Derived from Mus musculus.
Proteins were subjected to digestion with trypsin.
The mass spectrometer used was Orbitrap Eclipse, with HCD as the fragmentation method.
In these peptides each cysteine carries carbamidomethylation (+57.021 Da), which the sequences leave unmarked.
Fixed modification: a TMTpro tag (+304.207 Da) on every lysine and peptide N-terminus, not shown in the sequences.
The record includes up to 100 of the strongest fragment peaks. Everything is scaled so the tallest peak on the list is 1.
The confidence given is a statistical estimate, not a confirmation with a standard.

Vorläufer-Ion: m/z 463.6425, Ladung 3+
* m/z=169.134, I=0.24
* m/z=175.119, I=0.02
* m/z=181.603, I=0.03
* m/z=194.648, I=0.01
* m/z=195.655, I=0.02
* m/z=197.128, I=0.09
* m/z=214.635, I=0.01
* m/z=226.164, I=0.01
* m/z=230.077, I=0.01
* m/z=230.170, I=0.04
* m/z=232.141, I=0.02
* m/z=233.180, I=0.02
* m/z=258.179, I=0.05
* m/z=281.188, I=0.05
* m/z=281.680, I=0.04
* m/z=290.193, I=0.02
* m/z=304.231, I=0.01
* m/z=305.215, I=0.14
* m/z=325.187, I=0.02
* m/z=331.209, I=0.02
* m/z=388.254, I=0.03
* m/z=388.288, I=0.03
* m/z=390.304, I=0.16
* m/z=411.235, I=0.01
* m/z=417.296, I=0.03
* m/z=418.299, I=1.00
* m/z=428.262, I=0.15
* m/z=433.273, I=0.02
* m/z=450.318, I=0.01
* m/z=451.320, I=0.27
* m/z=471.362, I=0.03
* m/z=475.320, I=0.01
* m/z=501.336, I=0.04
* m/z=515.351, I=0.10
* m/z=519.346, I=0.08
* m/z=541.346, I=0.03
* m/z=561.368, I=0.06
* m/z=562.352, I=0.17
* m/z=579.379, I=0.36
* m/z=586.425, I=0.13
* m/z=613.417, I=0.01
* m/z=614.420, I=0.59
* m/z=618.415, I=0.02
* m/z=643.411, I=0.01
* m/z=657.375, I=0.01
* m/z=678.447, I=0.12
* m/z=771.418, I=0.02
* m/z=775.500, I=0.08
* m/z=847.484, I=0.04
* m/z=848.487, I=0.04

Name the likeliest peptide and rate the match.
IPVPVQK
Confidence in the match: 0.98

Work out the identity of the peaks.
451.32 = y1, 226.16 = y1(2+), 579.38 = y2, 290.19 = y2(2+), 678.45 = y3, 775.50 = y4, 388.25 = y4(2+), 418.30 = b1, 515.35 = b2, 614.42 = b3, 561.37 = y2-H2O, 562.35 = y2-NH3, 281.68 = y2-NH3(2+), 390.30 = a1, 586.43 = a3, 169.13 = int PV-CO, 197.13 = int PV, 325.19 = int PVQ, 305.22 = intact tag

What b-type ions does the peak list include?
b1, b2 and b3.

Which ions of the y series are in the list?
y1, y2, y3 and y4.

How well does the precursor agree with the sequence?
Error in ppm: +0.6 (calculated m/z 463.6422).